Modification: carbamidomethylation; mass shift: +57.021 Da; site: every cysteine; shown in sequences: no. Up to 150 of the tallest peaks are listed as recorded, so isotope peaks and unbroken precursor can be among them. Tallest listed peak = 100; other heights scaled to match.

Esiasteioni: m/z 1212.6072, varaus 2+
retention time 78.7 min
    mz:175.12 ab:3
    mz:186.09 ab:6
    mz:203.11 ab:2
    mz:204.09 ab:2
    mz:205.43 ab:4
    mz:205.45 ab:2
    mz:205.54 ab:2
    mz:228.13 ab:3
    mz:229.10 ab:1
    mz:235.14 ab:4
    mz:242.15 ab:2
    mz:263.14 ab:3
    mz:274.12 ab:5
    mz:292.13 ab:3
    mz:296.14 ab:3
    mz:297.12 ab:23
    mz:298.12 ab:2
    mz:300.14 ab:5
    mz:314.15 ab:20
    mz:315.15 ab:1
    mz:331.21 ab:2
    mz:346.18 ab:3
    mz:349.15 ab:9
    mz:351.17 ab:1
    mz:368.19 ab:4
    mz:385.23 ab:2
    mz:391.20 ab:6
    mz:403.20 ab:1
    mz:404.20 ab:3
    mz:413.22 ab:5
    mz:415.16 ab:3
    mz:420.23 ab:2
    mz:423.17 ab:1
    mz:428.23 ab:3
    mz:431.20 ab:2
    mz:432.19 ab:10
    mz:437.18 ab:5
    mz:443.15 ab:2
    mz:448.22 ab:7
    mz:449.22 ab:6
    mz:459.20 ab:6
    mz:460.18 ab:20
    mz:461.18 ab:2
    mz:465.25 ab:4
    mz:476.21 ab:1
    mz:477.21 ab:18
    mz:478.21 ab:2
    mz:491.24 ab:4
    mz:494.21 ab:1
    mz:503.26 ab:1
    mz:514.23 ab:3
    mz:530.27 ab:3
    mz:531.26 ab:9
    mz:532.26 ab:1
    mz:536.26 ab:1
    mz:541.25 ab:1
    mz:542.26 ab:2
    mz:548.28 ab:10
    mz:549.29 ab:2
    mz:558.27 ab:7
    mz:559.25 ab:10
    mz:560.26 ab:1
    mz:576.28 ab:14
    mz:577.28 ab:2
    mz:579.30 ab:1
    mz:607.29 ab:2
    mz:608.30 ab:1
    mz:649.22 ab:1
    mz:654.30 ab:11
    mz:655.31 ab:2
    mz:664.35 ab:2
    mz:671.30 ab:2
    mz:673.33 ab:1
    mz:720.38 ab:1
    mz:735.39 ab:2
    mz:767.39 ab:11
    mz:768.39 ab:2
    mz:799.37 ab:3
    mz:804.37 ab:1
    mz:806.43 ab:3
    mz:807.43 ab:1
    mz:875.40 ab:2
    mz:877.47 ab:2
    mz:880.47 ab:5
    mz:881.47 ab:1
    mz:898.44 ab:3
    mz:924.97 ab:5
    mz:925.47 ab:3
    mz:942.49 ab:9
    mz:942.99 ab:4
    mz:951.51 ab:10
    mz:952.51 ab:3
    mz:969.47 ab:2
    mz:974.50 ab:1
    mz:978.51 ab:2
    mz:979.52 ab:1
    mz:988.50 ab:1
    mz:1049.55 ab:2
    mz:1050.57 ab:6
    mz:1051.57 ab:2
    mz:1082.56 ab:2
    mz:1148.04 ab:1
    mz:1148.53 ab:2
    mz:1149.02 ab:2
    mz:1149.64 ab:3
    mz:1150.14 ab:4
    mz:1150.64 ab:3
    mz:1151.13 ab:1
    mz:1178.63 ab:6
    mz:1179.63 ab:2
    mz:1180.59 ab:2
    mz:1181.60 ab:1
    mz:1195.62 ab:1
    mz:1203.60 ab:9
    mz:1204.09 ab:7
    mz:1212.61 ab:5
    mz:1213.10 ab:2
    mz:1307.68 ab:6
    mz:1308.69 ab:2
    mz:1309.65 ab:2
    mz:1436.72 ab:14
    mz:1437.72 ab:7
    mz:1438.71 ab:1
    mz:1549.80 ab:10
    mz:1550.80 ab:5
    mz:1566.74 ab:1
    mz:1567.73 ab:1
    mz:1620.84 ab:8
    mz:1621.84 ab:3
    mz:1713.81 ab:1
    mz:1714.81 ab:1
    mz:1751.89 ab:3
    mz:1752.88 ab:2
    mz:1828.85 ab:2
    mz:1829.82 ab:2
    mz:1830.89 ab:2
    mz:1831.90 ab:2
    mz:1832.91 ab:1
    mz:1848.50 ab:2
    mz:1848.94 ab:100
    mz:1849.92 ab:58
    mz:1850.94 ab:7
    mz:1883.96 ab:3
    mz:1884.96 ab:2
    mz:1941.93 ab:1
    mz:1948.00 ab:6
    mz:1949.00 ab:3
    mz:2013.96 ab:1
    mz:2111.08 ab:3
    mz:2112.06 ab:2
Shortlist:
  QGQYVPMAIEEQVAIIYCGVR - secure, 99%
Mods: only the fixed ones; Formula: C107H170N28O32S2; Calculated mass: 2423.1977 Da; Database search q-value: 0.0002; Source protein: ATP synthase subunit alpha (PSYICH_LOCUS15136, A0A9P0DC57); Location: 471-491; Stretches of unproven order: Q1-G2, G19-V20
Ions assigned:
mz,ion
175.12,y1+
186.09,b2+
228.13,int. QV
229.10,int. PM
235.14,int. YV-CO
263.14,int. YV
292.13,int. QY
296.14,b3-H2O+
297.12,b3-NH3+
298.12,b3-NH3+ isotope
300.14,int. PMA
314.15,b3+
315.15,b3+ isotope
331.21,y3+
349.15,int. GQY
391.20,int. QYV
413.22,int. PMAI
437.18,int. IYC
448.22,int. GQYV
449.22,a4+
459.20,b4-H2O+
460.18,b4-NH3+
461.18,b4-NH3+ isotope
477.21,b4+
478.21,b4+ isotope
491.24,y4+
494.21,int. IYCG
542.26,int. PMAIE
548.28,a5+
549.29,a5+ isotope
558.27,b5-H2O+
559.25,b5-NH3+
576.28,b5+
577.28,b5+ isotope
654.30,y5+
655.31,y5+ isotope
671.30,int. PMAIEE
673.33,b6+
767.39,y6+
768.39,y6+ isotope
804.37,b7+
880.47,y7+
881.47,y7+ isotope
924.97,y16++
925.47,y16++ isotope
951.51,y8+
952.51,y8+ isotope
974.50,y17++
1050.57,y9+
1051.57,y9+ isotope
1178.63,y10+
1179.63,y10+ isotope
1203.60,parent-H2O++
1212.61,parent++
1307.68,y11+
1308.69,y11+ isotope
1436.72,y12+
1437.72,y12+ isotope
1438.71,y12+ 2nd isotope
1549.80,y13+
1550.80,y13+ isotope
1620.84,y14+
1621.84,y14+ isotope
1751.89,y15+
1752.88,y15+ isotope
1848.94,y16+
1948.00,y17+
1949.00,y17+ isotope
2111.08,y18+

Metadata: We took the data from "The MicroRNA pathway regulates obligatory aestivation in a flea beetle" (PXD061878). Organism(s): Psylliodes chrysocephalus. Sample details: material: whole body, adult females (pool of 4). Protein digestion was performed with trypsin. Instrument used: Q Exactive. Fragmentation used: HCD.